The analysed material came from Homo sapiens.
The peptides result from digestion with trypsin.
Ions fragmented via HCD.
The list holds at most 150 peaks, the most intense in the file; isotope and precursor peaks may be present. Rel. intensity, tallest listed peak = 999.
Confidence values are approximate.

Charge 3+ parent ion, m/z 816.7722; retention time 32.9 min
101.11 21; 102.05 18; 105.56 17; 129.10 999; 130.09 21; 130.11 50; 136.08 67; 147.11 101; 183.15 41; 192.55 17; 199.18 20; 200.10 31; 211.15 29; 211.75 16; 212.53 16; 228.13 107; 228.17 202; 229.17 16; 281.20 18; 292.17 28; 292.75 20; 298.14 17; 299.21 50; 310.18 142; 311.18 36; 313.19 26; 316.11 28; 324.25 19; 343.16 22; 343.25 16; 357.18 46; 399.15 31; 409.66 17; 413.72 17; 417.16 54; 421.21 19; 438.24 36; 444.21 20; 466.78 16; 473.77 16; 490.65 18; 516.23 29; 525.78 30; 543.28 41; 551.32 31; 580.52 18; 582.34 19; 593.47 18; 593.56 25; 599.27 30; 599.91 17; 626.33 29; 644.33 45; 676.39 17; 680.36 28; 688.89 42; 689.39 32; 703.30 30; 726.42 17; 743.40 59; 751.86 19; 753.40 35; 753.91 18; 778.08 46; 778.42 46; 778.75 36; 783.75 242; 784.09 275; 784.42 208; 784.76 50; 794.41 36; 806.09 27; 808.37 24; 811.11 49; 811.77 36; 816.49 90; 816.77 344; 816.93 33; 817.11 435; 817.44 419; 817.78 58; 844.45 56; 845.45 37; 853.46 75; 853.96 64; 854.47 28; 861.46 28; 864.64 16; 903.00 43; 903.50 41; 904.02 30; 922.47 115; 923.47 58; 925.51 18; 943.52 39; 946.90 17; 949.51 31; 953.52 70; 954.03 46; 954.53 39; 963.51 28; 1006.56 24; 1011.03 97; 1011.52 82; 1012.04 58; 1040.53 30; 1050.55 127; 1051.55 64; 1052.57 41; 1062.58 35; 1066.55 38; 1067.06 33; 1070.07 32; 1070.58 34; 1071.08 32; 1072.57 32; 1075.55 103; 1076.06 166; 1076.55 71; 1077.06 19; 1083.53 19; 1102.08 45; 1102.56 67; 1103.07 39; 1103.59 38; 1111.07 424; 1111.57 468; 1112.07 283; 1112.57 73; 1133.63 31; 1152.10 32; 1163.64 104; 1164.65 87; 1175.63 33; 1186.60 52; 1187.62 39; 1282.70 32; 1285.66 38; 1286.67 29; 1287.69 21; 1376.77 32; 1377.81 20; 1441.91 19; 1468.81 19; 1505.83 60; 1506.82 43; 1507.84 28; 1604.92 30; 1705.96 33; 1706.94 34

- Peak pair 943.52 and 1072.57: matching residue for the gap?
  Between the peaks lies a gap of 129.05, matching glutamate (E), for which the residue mass is 129.04.

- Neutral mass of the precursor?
  2447.295 Da, found by subtracting 1.00728 from the m/z and multiplying the difference by 3.

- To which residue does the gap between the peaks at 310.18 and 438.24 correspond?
  The gap comes to 128.06. The residue that fits is glutamine (Q), residue mass 128.06.

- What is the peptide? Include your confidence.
  VKAEDTVTVENVLKQNELQYK [0.99]

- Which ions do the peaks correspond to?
  147.11 y1, 310.18 y2, 438.24 y3, 551.32 y4, 680.36 y5, 794.41 y6, 922.47 y7, 1050.55 y8, 525.78 y8(2+), 1163.64 y9, 582.34 y9(2+), 1376.77 y11, 688.89 y11(2+), 1505.83 y12, 753.40 y12(2+), 853.46 y14(2+), 903.00 y15(2+), 953.52 y16(2+), 1011.03 y17(2+), 1075.55 y18(2+), 1111.07 y19(2+), 783.75 y20(3+), 228.17 b2, 299.21 b3, 543.28 b5, 644.33 b6, 743.40 b7, 844.45 b8, 943.52 b9, 1072.57 b10, 1186.60 b11, 1285.66 b12, 949.51 b17(2+), 1070.07 b19(2+), 129.10 y1-H2O, 130.09 y1-NH3, 292.17 y2-H2O, 421.21 y3-NH3, 1066.55 y18-H2O(2+), 1102.08 y19-H2O(2+), 1102.56 y19-NH3(2+), 211.15 b2-NH3, 281.20 b3-H2O, 626.33 b6-H2O, 413.72 b8-H2O(2+), 925.51 b9-H2O, 811.11 precursor-NH3(3+), 816.77 precursor(3+), 316.11 AED internal, 343.16 VEN internal, 357.18 NEL internal, 417.16 AEDT internal, 444.21 KAED internal, 101.11 imm. K, 102.05 imm. E, 136.08 imm. Y, 130.11 y1-H2O M+1, 229.17 b2 M+1, 311.18 y2 M+1, 753.91 y12(2+) M+1, 784.09 y20(3+) M+1, 784.42 y20(3+) M+2, 784.76 y20(3+) M+3, 817.11 precursor(3+) M+1, 817.44 precursor(3+) M+2, 817.78 precursor(3+) M+3, 853.96 y14(2+) M+1, 854.47 y14(2+) M+2, 903.50 y15(2+) M+1, 923.47 y7 M+1, 1051.55 y8 M+1, 1067.06 y18-H2O(2+) M+1, 1070.58 b19(2+) M+1, 1071.08 b19(2+) M+2, 1076.06 y18(2+) M+1, 1103.07 y19-NH3(2+) M+1, 1111.57 y19(2+) M+1, 1112.07 y19(2+) M+2, 1112.57 y19(2+) M+3, 1164.65 y9 M+1, 1286.67 b12 M+1, 1506.82 y12 M+1, 1507.84 y12 M+2